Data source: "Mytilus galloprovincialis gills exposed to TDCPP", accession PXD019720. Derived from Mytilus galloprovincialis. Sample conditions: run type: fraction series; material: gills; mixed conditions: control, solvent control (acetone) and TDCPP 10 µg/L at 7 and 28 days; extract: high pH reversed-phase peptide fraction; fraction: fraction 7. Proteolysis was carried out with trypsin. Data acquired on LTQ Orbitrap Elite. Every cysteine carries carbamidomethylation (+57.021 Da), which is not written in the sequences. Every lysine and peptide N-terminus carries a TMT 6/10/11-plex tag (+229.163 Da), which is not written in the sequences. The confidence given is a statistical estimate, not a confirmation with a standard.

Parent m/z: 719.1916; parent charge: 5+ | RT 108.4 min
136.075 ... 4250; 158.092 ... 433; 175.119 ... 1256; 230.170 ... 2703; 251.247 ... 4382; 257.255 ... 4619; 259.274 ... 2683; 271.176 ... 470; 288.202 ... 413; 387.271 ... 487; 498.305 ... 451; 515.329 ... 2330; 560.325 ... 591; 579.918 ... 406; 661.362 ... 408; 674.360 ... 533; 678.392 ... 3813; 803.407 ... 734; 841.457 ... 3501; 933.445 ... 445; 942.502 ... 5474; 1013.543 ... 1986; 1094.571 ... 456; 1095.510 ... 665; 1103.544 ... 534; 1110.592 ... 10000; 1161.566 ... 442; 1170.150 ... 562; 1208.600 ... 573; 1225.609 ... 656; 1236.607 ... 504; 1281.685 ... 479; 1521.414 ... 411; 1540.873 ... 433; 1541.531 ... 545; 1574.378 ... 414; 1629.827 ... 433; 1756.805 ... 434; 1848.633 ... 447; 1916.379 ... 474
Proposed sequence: KKPACDYEENSKDPATYYQVLR
How sure: 90%
Calculated monoisotopic mass: 3590.9214 Da; Error: +0.0 ppm; Bonds covered: 10 of 21; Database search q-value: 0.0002; Protein: Uncharacterized protein (MGAL_10B005637, A0A8B6FYG0); Residues the ladder does not order: K1-K12
Fragment ions: 175.12 = y1 +R, 288.20 = y2 +L, 387.27 = y3 +V, 515.33 = y4 +Q, 678.39 = y5 +Y, 841.46 = y6 +Y, 942.50 = y7 +T, 1013.54 = y8 +A, 1110.59 = y9 +P, 1225.61 = y10 +D, 158.09 = y1-NH3, 271.18 = y2-NH3, 498.31 = y4-NH3, 661.36 = y5-NH3, 1208.60 = y10-NH3, 1281.69 = b14-NH3 2+, 560.33 = internal SKD, 136.08 = Y immonium, 230.17 = intact tag